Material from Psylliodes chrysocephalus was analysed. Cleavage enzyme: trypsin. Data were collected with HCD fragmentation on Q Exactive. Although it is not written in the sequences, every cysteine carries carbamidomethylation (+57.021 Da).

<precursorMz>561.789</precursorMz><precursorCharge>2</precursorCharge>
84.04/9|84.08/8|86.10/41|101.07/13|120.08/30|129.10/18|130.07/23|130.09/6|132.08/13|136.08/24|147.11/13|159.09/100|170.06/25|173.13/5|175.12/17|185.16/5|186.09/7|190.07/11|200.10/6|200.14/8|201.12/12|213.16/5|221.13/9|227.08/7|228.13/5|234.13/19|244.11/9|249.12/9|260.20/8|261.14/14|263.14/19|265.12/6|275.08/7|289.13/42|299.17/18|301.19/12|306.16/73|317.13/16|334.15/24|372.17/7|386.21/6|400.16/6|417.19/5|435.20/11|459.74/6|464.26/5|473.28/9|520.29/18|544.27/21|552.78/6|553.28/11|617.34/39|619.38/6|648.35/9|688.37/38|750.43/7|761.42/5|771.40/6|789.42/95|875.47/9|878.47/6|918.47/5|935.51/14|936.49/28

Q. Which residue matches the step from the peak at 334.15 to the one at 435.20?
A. Observed difference: 101.05. Matching residue: threonine (T). Residue mass: 101.05.

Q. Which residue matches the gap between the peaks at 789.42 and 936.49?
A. Observed 147.07, residue mass 147.07, matched to phenylalanine (F).

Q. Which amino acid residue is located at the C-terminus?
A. It is arginine (R).

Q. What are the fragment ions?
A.
- 86.10: imm(L/I)
- 120.08: imm(F)
- 159.09: imm(W)
- 175.12: y1+
- 200.14: internal-LN-CO
- 221.13: internal-FT-CO
- 228.13: internal-LN
- 249.12: internal-FT
- 299.17: internal-ALN
- 306.16: a2+
- 334.15: b2+
- 386.21: y8-H2O++
- 417.19: b3-H2O+
- 435.20: b3+
- 459.74: y9-H2O++
- 473.28: y4+
- 552.78: parent-H2O++
- 553.28: parent-NH3++
- 617.34: y6+
- 688.37: y7+
- 771.40: y8-H2O+
- 789.42: y8+
- 918.47: y9-H2O+
- 936.49: y9+

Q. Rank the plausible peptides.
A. WFTAGSALNR
Reliability: 99%

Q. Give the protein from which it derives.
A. Aconitate hydratase, mitochondrial (PSYICH_LOCUS15597, A0A9P0GMS2), residues 771 to 780.